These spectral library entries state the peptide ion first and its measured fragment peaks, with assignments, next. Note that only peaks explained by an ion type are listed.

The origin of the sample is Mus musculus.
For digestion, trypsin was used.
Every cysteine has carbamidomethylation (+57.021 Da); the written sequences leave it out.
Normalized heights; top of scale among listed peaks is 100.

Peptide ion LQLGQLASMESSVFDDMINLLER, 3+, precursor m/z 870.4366
101.071/10.3% imm(Q)
102.055/7.2% imm(E)
104.053/24.5% imm(M)
120.081/72.4% imm(F)
171.111/7.7% int LG
175.119/39.9% y1+
219.080/7.8% int SM
225.122/9.7% b2-NH3+
235.107/8.4% int FD-CO
242.150/34.6% b2+
261.090/9.3% int ME
263.100/10.7% int FD
299.172/16.7% int QLG
304.161/24.9% y2+
348.120/12.6% int SME
362.098/6.5% int DDM
378.128/25.4% int FDD
412.254/8.0% b4+
417.247/29.7% y3+
530.329/12.6% y4+
540.310/12.6% b5+
644.371/68.6% y5+
653.397/14.8% b6+
707.398/9.9% b7-NH3+
724.436/20.6% b7+
757.459/50.2% y6+
793.446/11.8% b8-H2O+
811.460/12.5% b8+
888.493/39.5% y7+
942.496/11.4% b9+
1003.525/52.4% y8+
1118.550/60.9% y9+
1227.614/10.0% b12-H2O+
1265.619/100.0% y10+
1364.691/14.4% y11+
Reliability: 98%

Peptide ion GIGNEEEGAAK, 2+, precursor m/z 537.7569
102.055/5.2% imm(E)
129.102/34.0% y1-H2O+
130.087/9.9% y1-NH3+
143.118/100.0% a2+
147.113/16.9% y1+
171.113/19.0% b2+
172.071/5.6% int GN
218.150/9.9% y2+
228.134/4.2% b3+
346.209/16.0% y4+
475.252/14.7% y5+
528.753/6.3% prec-H2O++
586.287/3.9% y6-H2O+
604.294/15.6% y6+
715.326/5.3% y7-H2O+
733.334/11.7% y7+
847.381/11.3% y8+
887.378/4.2% y9-NH3+
904.398/56.8% y9+
Reliability: 99%

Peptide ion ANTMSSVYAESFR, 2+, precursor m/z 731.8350
102.055/2.9% imm(E)
104.053/4.9% imm(M)
120.081/6.5% imm(F)
136.076/6.6% imm(Y)
158.092/5.3% a2+
169.061/10.6% b2-NH3+
175.119/15.3% y1+
186.087/40.2% b2+
205.100/9.4% int TM-CO
216.098/7.2% int NT
233.096/5.2% int TM
259.139/3.8% a3+
269.124/25.2% b3-H2O+
270.108/4.4% b3-NH3+
287.135/40.7% b3+
320.126/2.9% int TMS
322.187/3.9% y2+
400.163/3.3% b4-H2O+
409.219/15.9% y3+
538.266/9.0% y4+
609.298/25.4% y5+
630.291/6.4% y11-H2O++
755.333/3.4% y6-NH3+
772.361/65.9% y6+
871.430/23.8% y7+
958.460/40.2% y8+
1027.492/5.2% y9-H2O+
1045.494/100.0% y9+
1176.533/30.1% y10+
1259.578/4.9% y11-H2O+
1277.583/19.3% y11+
Reliability: 99%

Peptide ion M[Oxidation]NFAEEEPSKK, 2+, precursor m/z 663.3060
129.102/48.2% y1-H2O+
130.086/46.5% y1-NH3+
147.113/100.0% y1+
262.086/30.8% b2+
409.153/22.7% b3+
459.291/32.0% y4+
846.417/14.0% y7+
917.464/25.2% y8+
1064.522/20.4% y9+
Reliability: 99%